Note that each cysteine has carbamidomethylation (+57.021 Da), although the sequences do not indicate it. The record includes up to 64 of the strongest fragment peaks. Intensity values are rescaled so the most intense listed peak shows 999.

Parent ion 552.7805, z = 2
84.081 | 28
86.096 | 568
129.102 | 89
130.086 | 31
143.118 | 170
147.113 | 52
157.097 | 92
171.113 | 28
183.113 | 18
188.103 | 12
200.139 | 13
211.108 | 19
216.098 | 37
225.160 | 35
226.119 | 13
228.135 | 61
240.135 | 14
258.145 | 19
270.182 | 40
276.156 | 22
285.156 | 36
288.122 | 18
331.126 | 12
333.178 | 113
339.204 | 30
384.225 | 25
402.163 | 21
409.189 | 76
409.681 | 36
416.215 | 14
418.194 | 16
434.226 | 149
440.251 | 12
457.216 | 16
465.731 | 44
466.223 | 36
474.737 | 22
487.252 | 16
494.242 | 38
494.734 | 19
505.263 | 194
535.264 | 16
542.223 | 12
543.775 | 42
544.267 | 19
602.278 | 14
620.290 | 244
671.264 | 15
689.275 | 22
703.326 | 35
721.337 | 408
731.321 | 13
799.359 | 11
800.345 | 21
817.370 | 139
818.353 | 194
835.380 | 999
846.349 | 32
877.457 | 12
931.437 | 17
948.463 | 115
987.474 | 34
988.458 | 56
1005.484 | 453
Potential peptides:
1. VGINTDATGEK - almost certain
Modified residues: none
Formula: C45H77N13O19
Calculated monoisotopic mass: 1103.5459 Da
Explained intensity: 94%
Cleavages seen: 10 of 10
Species: Pisum sativum
Peak assignments: {"imm. K-NH3": 84.081, "imm. L/I": 86.096, "a2": 129.102, "y1-NH3": 130.086, "int GI-CO": 143.118, "y1": 147.113, "b2": 157.097, "int GI": 171.113, "int NT-CO": 188.103, "int IN-CO": 200.139, "int NT": 216.098, "int IN": 228.135, "y2-H2O": 258.145, "b3": 270.182, "y2": 276.156, "int GIN": 285.156, "int TDA": 288.122, "int NTD": 331.126, "y3": 333.178, "b4": 384.225, "int NTDA": 402.163, "y8-H2O++": 409.189, "y8-NH3++": 409.681, "y4-H2O": 416.215, "y8++": 418.194, "y4": 434.226, "y9-H2O++": 465.731, "y9-NH3++": 466.223, "y9++": 474.737, "y5-H2O": 487.252, "y10-H2O++": 494.242, "y10-NH3++": 494.734, "y5": 505.263, "p-H2O++": 543.775, "p-NH3++": 544.267, "y6-H2O": 602.278, "y6": 620.290, "y7-H2O": 703.326, "y7": 721.337, "y8-H2O": 817.370, "y8-NH3": 818.353, "y8": 835.380, "y9-NH3": 931.437, "y9": 948.463, "y10-H2O": 987.474, "y10-NH3": 988.458, "y10": 1005.484}

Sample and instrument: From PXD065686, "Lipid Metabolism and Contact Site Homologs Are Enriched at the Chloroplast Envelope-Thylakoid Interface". Sample from Lathyrus oleraceus. The proteins underwent trypsin digestion. The mass spectrometer was Orbitrap Eclipse.